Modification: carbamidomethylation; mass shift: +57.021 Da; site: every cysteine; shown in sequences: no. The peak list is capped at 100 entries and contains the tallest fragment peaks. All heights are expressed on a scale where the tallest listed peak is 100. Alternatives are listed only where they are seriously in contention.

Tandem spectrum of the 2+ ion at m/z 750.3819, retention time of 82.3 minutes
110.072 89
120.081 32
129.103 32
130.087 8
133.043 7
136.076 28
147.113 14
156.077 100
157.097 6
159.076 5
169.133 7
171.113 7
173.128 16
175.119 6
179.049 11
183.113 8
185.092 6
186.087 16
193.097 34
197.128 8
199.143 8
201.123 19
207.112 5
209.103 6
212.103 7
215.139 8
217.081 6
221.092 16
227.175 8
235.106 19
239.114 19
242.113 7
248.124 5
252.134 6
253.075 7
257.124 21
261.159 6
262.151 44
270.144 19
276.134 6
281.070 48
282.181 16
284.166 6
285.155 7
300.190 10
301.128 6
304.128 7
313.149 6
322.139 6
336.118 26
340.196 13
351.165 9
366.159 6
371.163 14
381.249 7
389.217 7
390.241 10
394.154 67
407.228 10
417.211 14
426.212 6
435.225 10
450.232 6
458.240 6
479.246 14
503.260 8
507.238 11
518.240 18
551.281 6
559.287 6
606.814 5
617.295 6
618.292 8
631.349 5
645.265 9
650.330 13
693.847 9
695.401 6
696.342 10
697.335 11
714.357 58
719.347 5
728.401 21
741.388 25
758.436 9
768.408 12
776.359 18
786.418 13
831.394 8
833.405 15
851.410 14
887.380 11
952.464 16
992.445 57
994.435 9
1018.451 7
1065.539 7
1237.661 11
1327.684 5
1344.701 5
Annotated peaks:
y1: 156.077
y2: 257.124
y3: 371.163
y4: 518.240
y5: 617.295
y6: 714.357
y7: 851.410
y7^2+: 426.212
y8: 952.464
y9: 1065.539
y10^2+: 606.814
y11^2+: 650.330
y12^2+: 693.847
b2: 201.123
b4: 435.225
b7: 786.418
b12: 1344.701
y2-H2O: 239.114
y6-H2O: 696.342
y6-NH3: 697.335
y7-H2O: 833.405
b2-H2O: 183.113
b3-H2O: 270.144
b4-H2O: 417.211
b6-H2O: 631.349
b7-H2O: 768.408
b12-NH3: 1327.684
a2: 173.128
a4: 407.228
prec-H2O^2+: 741.388
int. PV-CO: 169.133
int. PV: 197.128
int. SF-CO: 207.112
int. LT: 215.139
int. SF: 235.106
int. FL: 261.159
int. SSF-H2O: 304.128
int. SSF: 322.139
int. PVFN: 458.240
int. PVFNT: 559.287
immonium H: 110.072
immonium F: 120.081
Best hit: LSSFLTHPVFNTH [0.99]
PTMs: none | Monoisotopic mass: 1498.7569 Da | Mass error: -5.1 ppm | Share of listed intensity explained: 48% | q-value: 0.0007 | Cleavage: one end was not made by the enzyme

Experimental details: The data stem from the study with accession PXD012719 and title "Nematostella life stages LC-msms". Taxon: Nematostella vectensis. enzyme=trypsin. The peptide ions were fragmented by HCD; the mass spectrometer was Q Exactive.